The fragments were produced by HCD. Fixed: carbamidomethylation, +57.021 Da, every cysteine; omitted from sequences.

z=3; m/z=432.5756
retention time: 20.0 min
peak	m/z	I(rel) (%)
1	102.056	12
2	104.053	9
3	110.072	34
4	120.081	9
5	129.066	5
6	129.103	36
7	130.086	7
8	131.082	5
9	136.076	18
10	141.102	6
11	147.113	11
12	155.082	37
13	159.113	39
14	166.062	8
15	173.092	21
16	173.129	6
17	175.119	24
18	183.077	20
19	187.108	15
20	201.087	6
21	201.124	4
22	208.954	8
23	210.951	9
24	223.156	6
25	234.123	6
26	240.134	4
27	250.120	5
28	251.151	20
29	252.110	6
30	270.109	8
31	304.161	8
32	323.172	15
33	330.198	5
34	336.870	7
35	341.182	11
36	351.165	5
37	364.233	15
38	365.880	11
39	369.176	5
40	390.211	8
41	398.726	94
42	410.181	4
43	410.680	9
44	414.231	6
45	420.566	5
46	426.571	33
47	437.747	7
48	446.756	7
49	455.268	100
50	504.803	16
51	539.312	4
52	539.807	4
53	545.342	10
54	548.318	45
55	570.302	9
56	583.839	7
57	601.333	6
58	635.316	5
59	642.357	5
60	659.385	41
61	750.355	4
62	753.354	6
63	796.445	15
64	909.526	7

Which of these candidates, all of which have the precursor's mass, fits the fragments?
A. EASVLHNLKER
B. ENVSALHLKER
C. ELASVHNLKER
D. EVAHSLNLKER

A, which is EASVLHNLKER. The counts of b and y ions that match are 13 for A, 4 for B, 8 for C and 6 for D.

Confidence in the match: secure, 99%
Peak assignments: 175.119 -> y1+, 304.161 -> y2+, 545.342 -> y4+, 659.385 -> y5+, 330.198 -> y5++, 796.445 -> y6+, 398.726 -> y6++, 909.526 -> y7+, 455.268 -> y7++, 504.803 -> y8++, 336.870 -> y8+++, 548.318 -> y9++, 365.880 -> y9+++, 583.839 -> y10++, 201.087 -> b2+, 642.357 -> y5-NH3+, 390.211 -> y6-NH3++, 446.756 -> y7-NH3++, 539.312 -> y9-H2O++, 539.807 -> y9-NH3++, 183.077 -> b2-H2O+, 270.109 -> b3-H2O+, 369.176 -> b4-H2O+, 102.056 -> a1+, 173.092 -> a2+, 426.571 -> prec-H2O+++, 159.113 -> internal SV-CO, 187.108 -> internal SV, 223.156 -> internal LH-CO, 251.151 -> internal LH, 252.110 -> internal HN, 110.072 -> Imm-H